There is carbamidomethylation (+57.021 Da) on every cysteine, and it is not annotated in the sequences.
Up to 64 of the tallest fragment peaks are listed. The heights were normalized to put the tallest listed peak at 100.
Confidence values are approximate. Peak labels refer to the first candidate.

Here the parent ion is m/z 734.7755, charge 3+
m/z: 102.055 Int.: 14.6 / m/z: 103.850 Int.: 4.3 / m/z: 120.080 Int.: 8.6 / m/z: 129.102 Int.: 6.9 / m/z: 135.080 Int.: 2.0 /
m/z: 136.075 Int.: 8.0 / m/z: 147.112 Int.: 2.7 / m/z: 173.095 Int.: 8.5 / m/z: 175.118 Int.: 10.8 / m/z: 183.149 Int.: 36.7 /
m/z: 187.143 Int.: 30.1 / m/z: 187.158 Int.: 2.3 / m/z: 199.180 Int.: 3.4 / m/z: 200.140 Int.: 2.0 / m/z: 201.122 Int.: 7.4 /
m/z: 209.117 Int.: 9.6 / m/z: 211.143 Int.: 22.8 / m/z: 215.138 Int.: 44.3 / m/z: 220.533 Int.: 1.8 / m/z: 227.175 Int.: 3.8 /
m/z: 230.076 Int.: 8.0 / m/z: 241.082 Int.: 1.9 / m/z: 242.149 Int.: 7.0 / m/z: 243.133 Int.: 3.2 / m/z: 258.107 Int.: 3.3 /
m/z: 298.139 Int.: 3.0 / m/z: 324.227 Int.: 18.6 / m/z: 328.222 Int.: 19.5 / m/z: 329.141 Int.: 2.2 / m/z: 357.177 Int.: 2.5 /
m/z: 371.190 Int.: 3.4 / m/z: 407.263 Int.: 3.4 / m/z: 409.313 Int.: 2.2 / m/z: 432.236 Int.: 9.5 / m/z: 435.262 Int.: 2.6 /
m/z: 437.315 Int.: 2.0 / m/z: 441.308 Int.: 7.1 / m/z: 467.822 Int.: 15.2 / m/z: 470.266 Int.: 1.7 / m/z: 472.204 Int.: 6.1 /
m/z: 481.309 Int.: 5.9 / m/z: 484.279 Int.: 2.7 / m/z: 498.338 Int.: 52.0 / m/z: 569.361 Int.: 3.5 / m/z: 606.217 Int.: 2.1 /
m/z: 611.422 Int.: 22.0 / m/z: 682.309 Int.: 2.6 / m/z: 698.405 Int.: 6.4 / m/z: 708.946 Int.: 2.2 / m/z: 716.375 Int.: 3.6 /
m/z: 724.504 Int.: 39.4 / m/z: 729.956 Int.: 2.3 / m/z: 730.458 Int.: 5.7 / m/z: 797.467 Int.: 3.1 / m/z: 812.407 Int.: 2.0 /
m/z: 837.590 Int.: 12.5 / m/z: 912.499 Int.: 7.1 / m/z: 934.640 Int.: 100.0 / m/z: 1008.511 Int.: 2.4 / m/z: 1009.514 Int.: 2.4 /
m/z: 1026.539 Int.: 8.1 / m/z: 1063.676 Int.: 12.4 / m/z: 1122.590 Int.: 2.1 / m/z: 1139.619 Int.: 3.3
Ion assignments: {"y1": 175.118, "y4": 498.338, "y5": 611.422, "y6": 724.504, "y7": 837.590, "y8": 934.640, "y8++": 467.822, "y9": 1063.676, "b2": 215.138, "b3": 328.222, "b4": 441.308, "b5": 569.361, "b6": 698.405, "b7": 797.467, "b8": 912.499, "b9": 1026.539, "b10": 1139.619, "y4-NH3": 481.309, "b9-NH3": 1009.514, "b10-NH3": 1122.590, "a2": 187.143, "internal-PI-CO": 183.149, "internal-LI-CO": 199.180, "internal-PI": 211.143, "internal-LI": 227.175, "internal-DN": 230.076, "internal-IQ": 242.149, "internal-IE": 243.133, "internal-QE": 258.107, "internal-PIL": 324.227, "internal-QEV": 357.177, "internal-IQE": 371.190, "internal-QEVD": 472.204, "E immonium": 102.055}
Candidate sequences:
#1 TLIIQEVDNIEPILIPLLR - high, 99%
Formula: C102H176N24O29
Monoisotopic mass: 2201.3035 Da
Precursor mass error: +0.5 ppm
Backbone bonds with an ion: 15 of 18
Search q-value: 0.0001
Protein: Cytoplasmic dynein 2 heavy chain 1 (TRIADDRAFT_22099, B3RS55)
Residues: 3336-3354
Neutral mass: 2201.305 Da
Residues whose order the peaks leave open: T1-L2, P16-L18

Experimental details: The sample was sourced from Trichoplax sp. H2. Recorded for this sample: material: whole animals. Proteins were cut into peptides with trypsin. Recorded with HCD fragmentation (instrument: Q Exactive).